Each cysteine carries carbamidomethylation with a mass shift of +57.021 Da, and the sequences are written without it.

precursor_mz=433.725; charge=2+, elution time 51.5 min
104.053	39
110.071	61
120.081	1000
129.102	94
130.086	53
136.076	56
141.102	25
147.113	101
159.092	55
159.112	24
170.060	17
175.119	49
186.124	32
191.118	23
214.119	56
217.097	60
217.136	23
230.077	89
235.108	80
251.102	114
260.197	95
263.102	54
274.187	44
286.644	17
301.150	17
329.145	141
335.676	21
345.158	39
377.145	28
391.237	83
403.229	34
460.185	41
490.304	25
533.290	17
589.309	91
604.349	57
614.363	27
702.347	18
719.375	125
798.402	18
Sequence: FDNVMLK
Estimated confidence: almost certain, 99%
Other contenders: none close
Formula: C39H63N9O11S; Monoisotopic mass: 865.4368 Da; Matched intensity: 74%; Backbone bonds with an ion: 6 of 6; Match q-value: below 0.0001; From protein: Dihydrolipoyl dehydrogenase (lpdA, Q1LP41); Species: Cupriavidus metallidurans; Residues the ladder does not order: none
Identified fragments: {"147.113": "y1", "260.197": "y2", "391.237": "y3", "490.304": "y4", "604.349": "y5", "719.375": "y6", "263.102": "b2", "377.145": "b3", "129.102": "y1-H2O", "130.086": "y1-NH3", "702.347": "y6-NH3", "235.108": "a2", "186.124": "internal NV-CO", "214.119": "internal NV", "230.077": "internal DN", "329.145": "internal DNV", "345.158": "internal NVM", "460.185": "internal DNVM", "104.053": "immonium M", "120.081": "immonium F"}

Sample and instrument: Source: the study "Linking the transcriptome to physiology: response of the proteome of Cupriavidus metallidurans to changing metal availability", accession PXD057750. The sample was taken from Cupriavidus metallidurans CH34. Recorded for this sample: medium: Tris-buffered mineral salt medium with sodium gluconate. The enzyme used for digestion was trypsin. Fragmentation by HCD; spectra measured on Orbitrap Exploris 480.